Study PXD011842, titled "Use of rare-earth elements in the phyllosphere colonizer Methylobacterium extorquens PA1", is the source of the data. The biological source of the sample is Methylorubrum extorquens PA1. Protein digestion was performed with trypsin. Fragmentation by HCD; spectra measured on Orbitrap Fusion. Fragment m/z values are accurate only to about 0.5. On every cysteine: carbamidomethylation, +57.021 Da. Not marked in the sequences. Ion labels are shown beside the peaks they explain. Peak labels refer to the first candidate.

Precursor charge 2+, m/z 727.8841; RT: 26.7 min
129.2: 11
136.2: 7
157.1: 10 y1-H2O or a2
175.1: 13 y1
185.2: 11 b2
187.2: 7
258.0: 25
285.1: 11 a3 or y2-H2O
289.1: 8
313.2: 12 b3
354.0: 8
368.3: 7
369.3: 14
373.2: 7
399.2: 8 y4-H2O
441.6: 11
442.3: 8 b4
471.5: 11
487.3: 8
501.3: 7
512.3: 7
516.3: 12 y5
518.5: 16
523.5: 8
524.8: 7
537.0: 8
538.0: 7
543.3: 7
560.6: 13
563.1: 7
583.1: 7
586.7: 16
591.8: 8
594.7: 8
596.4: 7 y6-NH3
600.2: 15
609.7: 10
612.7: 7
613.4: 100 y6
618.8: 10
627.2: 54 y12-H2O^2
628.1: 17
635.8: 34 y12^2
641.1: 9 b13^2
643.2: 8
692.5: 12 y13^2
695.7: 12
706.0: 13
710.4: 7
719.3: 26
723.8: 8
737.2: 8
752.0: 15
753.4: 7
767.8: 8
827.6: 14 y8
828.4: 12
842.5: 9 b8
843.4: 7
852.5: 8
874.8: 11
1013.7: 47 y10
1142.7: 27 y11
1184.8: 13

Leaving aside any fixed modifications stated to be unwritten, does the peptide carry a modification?
No, none.

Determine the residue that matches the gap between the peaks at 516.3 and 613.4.
The match is proline (P): gap 97.1, residue mass 97.1.

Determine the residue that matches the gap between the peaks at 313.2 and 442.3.
Observed 129.1, residue mass 129.0, matched to glutamate (E).

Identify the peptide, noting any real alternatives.
1. ALQEGEVDPVGGKR: near certain, 99%

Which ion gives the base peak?
m/z 613.4 corresponds to y6, i.e. the last 6 residues (PVGGKR), charge 1+.

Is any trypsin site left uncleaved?
1 altogether: after K13.

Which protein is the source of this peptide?
DNA-binding transcriptional regulator NtrC (TK0001_3040, A0A2N9AQS1), residues 260 to 273 (shared; other genes: 2).